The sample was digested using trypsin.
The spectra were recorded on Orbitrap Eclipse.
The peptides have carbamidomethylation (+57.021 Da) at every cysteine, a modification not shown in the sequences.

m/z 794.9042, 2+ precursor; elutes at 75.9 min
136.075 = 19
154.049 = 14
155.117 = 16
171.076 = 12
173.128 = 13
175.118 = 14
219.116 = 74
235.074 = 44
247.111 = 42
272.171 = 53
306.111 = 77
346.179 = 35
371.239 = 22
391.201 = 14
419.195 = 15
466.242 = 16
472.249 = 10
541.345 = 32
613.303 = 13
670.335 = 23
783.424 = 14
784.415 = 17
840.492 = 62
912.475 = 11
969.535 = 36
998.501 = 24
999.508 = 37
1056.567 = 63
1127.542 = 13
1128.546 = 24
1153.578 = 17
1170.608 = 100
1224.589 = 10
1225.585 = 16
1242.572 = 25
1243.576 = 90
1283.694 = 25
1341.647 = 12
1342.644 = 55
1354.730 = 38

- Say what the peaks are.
  - y1, 175.118
- y2, 272.171
- y3, 371.239
- y5, 541.345
- y8, 840.492
- y9, 969.535
- y10, 1056.567
- y11, 1170.608
- y12, 1283.694
- y13, 1354.730
- b2, 235.074
- b3, 306.111
- b4, 419.195
- y11-17, 1153.578
- b2-64, 171.076
- a4, 391.201

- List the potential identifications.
  SM(ox)ALNSEGLEGLVPR
Certainty: firm

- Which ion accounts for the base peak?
  For m/z 1170.608, the assignment is y11: the last 11 residues (NSEGLEGLVPR), charge 1+.

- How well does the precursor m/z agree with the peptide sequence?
  The m/z calculates to 794.9036, so the error is +0.7 ppm.

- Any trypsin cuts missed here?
  There are none.

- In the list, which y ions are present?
  y1, y2, y3, y5, y8, y9, y10, y11, y12 and y13.